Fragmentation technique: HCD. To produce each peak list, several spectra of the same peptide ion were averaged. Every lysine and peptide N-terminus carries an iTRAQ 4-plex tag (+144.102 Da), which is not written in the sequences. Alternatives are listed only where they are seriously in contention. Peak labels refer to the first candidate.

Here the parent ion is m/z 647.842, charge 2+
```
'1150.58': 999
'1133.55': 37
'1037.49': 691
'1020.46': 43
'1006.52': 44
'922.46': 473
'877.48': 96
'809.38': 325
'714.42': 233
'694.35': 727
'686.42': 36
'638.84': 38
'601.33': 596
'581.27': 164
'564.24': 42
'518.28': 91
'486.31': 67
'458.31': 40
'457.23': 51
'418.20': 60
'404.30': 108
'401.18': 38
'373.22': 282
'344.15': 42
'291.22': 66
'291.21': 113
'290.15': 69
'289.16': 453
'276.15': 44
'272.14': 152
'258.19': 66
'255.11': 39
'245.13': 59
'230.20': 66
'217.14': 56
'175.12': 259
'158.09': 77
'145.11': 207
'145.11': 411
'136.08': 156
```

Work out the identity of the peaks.
175.12: y1 +R; 289.16: y2 +N; 418.20: y3 +E; 581.27: y4 +Y; 694.35: y5 +L; 809.38: y6 +D; 922.46: y7 +L; 1037.49: y8 +D; 258.19: b1 +L; 373.22: b2 +D; 486.31: b3 +L; 601.33: b4 +D; 714.42: b5 +L; 877.48: b6 +Y; 1006.52: b7 +E; 158.09: y1-NH3; 272.14: y2-NH3; 401.18: y3-NH3; 564.24: y4-NH3; 1020.46: y8-NH3; 230.20: a1; 458.31: a3; 686.42: a5; 638.84: p-H2O(2+); 344.15: int. DLD; 457.23: int. DLDL; 136.08: imm(Y); 145.11: whole tag

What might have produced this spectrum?
LDLDLYENR [firm]

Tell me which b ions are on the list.
b1, b2, b3, b4, b5, b6 and b7.